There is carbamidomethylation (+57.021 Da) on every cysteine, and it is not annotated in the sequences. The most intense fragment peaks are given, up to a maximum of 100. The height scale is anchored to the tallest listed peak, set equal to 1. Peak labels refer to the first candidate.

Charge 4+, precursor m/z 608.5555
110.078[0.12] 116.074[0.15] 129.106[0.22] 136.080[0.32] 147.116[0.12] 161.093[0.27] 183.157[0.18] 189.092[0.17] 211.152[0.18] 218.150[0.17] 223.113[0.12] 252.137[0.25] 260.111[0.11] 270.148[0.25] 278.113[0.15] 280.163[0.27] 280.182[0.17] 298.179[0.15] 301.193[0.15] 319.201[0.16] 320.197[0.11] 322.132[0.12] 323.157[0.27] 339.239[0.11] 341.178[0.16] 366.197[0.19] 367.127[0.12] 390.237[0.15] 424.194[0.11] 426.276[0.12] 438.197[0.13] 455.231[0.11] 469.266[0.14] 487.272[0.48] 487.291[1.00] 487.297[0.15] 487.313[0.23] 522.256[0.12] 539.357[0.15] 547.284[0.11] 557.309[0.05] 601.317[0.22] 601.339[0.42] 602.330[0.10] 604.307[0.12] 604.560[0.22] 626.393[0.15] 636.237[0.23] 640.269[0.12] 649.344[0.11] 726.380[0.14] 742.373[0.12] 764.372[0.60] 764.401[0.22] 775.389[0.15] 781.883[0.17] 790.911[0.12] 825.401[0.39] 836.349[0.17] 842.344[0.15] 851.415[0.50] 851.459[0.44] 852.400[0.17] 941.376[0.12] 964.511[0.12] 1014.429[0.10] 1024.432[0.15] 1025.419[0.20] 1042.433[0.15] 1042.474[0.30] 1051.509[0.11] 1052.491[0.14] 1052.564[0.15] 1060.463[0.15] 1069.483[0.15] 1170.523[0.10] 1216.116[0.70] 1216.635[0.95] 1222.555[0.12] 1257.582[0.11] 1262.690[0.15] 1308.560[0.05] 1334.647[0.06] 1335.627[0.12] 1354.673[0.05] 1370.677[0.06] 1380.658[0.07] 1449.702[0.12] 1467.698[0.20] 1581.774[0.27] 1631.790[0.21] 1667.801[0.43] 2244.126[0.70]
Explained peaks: y5 = 487.29, parent^2 = 1216.12, y8 = 851.42, b16 = 1667.80, y6 = 601.34, b16-H2O^2 = 825.40, a2 = 161.09, y7 = 764.40, parent-NH3^4 13C = 604.56, b10-NH3 = 1025.42, b14 = 1467.70, y2 = 218.15, b15-H2O^2 = 781.88, y3 = 319.20, b10-H2O = 1024.43, b8 = 842.34, y3-H2O = 301.19, y4 = 390.24, b10 = 1042.43, y1 = 147.12, parent-NH3^4 = 604.31, b6 = 640.27, b15^2 = 790.91, y9 = 964.51, b14-H2O = 1449.70, internal LKP = 339.24, b11 = 1170.52, b13 = 1380.66
Best match: TSEANHDSSLKPLSISYNPATAK
Confidence in the match: 0.99
Mods: none; Precursor mass error: -4.0 ppm; Matched intensity: 36%; Cleavages seen: 14 of 22; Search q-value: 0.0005; Species: Mus musculus; Observed mass: 2430.193 Da; Residues whose order the peaks leave open: T1-H6, D7-S8, S9-L10, P12-L13

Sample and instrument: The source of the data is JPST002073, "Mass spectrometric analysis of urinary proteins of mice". Origin (species): Mus musculus. Recorded for this sample: material: urine. Proteolysis was carried out with trypsin. Instrument = TripleTOF 5600.